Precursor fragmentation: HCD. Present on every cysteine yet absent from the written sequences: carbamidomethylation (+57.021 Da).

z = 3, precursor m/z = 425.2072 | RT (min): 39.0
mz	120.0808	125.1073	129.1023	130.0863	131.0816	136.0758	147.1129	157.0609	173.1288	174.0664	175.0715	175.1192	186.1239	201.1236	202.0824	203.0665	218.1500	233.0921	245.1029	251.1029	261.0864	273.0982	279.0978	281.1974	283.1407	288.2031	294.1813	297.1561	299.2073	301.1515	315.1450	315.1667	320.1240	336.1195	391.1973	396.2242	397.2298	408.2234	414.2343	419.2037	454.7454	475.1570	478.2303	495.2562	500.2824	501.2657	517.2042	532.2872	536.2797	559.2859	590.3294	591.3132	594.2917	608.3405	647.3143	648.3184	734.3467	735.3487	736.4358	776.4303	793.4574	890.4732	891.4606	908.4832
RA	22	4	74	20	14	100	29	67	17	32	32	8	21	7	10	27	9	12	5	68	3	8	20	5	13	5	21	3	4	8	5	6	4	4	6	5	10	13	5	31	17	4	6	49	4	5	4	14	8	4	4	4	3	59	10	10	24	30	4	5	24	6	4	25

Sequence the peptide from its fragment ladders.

The neutral mass calculated from the precursor m/z 425.2072 and charge 3+ is 1272.600 Da.

From a start of water plus a proton (19.018), the y ions read from the C-terminal end:
y1 147.1129: +128.0951 = K
y2 294.1813: +147.0684 = F
y3 408.2234: +114.0421 = N
y4 495.2562: +87.0328 = S
y5 608.3405: +113.0843 = L/I
y6 736.4358: +128.0953 = K
y7 793.4574: +57.0216 = G
y8 908.4832: +115.0258 = D
Last y ion to MH+: 365.12 = a stretch of undetermined residues

Partial sequence: [365.12]DGKLSNFK. Read L as L or I.

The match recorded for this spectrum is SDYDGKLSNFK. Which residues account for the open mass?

Gap 365.12 -> SDY (365.122)
Calculated mass 1272.599 Da; observed 1272.600 Da.

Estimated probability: 99%
Fragment assignments: 120.0808 -> immonium F, 129.1023 -> y1-H2O, 130.0863 -> y1-NH3, 136.0758 -> immonium Y, 147.1129 -> y1, 173.1288 -> internal-LS-CO, 175.0715 -> a2, 186.1239 -> internal-GK, 201.1236 -> internal-LS, 202.0824 -> internal-SN, 203.0665 -> b2, 251.1029 -> internal-DY-CO, 279.0978 -> internal-DY, 294.1813 -> y2, 297.1561 -> internal-LSN-H2O, 299.2073 -> internal-GKL, 301.1515 -> internal-DGK, 315.1667 -> internal-LSN, 336.1195 -> internal-YDG, 391.1973 -> y3-NH3, 397.2298 -> y7++, 408.2234 -> y3, 414.2343 -> internal-DGKL, 419.2037 -> precursor-H2O+++, 454.7454 -> y8++, 478.2303 -> y4-NH3, 495.2562 -> y4, 536.2797 -> y9++, 590.3294 -> y5-H2O, 591.3132 -> y5-NH3, 608.3405 -> y5, 736.4358 -> y6, 776.4303 -> y7-NH3, 793.4574 -> y7, 890.4732 -> y8-H2O, 891.4606 -> y8-NH3, 908.4832 -> y8